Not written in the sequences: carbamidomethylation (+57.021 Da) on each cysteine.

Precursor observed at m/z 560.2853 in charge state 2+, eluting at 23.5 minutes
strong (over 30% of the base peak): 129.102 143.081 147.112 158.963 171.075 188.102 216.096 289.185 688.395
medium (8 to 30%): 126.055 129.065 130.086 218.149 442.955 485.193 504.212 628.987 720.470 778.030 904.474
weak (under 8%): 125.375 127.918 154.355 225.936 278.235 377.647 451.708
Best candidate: NTSESQALAAK
Confidence: very strong, 99%
Could also be: none
PTMs: none | Formula: C45H78N14O19 | Bonds covered: 5 of 10 | Precursor neutral mass: 1118.556 Da | Residues whose order the peaks leave open: N1-T2, S3-E4, S5-L8
Identified fragments:
- a2, 188.102
- b2, 216.096
- y1, 147.112
- y1-H2O, 129.102
- y7, 688.395
- y3, 289.185
- y9, 904.474
- y2, 218.149
- y1-NH3, 130.086

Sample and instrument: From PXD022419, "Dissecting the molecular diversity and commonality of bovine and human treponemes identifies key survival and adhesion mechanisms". Sample conditions: material: cell pellet. Enzyme: trypsin. Acquisition was done on Q Exactive.